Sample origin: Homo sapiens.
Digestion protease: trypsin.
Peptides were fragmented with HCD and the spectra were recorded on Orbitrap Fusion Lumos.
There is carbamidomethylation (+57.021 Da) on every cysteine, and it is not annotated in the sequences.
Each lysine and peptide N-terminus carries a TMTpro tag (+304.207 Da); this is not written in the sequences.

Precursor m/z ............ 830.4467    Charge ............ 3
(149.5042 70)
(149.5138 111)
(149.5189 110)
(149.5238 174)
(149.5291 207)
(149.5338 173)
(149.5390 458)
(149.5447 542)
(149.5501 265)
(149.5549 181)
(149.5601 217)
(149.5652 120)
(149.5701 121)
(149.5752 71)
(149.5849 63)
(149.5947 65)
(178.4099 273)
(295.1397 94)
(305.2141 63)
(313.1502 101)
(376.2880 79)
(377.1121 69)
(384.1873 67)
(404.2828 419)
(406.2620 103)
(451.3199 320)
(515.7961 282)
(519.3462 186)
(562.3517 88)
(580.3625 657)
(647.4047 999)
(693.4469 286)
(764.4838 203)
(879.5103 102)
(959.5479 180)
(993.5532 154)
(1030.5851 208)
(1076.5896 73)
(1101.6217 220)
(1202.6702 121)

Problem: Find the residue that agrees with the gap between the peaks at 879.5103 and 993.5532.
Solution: Spacing 114.0429 -> asparagine (N), residue mass 114.0429.

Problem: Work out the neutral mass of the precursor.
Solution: Take the m/z, subtract 1.00728, multiply what remains by 3, and you get 2488.318 Da.

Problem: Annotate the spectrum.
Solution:
internal QPS-H2O	295.14
intact tag	305.21
internal QPS	313.15
internal M(ox)ND	377.11
internal PSQA	384.19
b1	406.26
y1	451.32
b2	519.35
y2-H2O	562.35
y2	580.36
b3	647.40
y3	693.45
y4	764.48
y5	879.51
b6	959.55
y6	993.55
b7	1030.59
y7-CH4SO	1076.59
b8	1101.62
b9	1202.67

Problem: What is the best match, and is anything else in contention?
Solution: TIQPSQAATFM(ox)NDAIEK - secure

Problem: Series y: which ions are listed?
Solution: y1, y2, y3, y4, y5 and y6.

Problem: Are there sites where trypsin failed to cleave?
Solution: Count: 0.

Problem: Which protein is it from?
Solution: U4/U6 small nuclear ribonucleoprotein Prp3 (PRPF3, O43395), residues 186 to 202.